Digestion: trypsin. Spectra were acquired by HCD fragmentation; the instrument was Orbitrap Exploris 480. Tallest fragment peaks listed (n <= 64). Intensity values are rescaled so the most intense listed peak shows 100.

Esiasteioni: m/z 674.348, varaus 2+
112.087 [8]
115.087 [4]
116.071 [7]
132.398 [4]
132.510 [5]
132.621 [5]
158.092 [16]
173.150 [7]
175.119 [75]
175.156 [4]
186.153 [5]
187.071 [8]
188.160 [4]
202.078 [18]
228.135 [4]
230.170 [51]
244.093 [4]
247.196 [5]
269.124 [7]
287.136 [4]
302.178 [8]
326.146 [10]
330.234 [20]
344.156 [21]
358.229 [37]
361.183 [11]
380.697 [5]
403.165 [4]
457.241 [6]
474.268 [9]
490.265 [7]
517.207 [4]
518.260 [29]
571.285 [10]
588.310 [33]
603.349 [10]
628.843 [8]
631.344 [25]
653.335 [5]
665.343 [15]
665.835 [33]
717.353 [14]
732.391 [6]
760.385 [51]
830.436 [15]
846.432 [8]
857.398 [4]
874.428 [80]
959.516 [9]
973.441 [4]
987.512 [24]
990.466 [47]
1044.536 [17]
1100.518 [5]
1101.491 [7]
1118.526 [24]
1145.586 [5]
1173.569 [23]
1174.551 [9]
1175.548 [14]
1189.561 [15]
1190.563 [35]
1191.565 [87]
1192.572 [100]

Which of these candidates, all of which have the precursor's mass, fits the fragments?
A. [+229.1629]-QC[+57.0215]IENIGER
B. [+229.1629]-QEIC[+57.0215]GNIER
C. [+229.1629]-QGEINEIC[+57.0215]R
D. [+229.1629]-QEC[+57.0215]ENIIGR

Option A: [+229.1629]-QC[+57.0215]IENIGER.

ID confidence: 99%
Fragment ions: immonium R-NH3 at 112.087 | y1-NH3 at 158.092 | y1 at 175.119 | int(GE) at 187.071 | int(NI) at 228.135 | intact tag at 230.170 | int(EN) at 244.093 | y2-NH3 at 287.136 | a1 at 330.234 | y3-NH3 at 344.156 | b1 at 358.229 | y3 at 361.183 | int(C[+57.0215]IE) at 403.165 | y4-NH3 at 457.241 | y4 at 474.268 | a2 at 490.265 | int(C[+57.0215]IEN) at 517.207 | b2 at 518.260 | y5-NH3 at 571.285 | y5 at 588.310 | a3 at 603.349 | b3 at 631.344 | precursor-H2O^2 at 665.343 | precursor-NH3^2 at 665.835 | y6 at 717.353 | a4 at 732.391 | b4 at 760.385 | y7 at 830.436 | a5 at 846.432 | b5-NH3 at 857.398 | b5 at 874.428 | a6 at 959.516 | y8-NH3 at 973.441 | b6 at 987.512 | y8 at 990.466 | b7 at 1044.536 | a8 at 1145.586 | b8 at 1173.569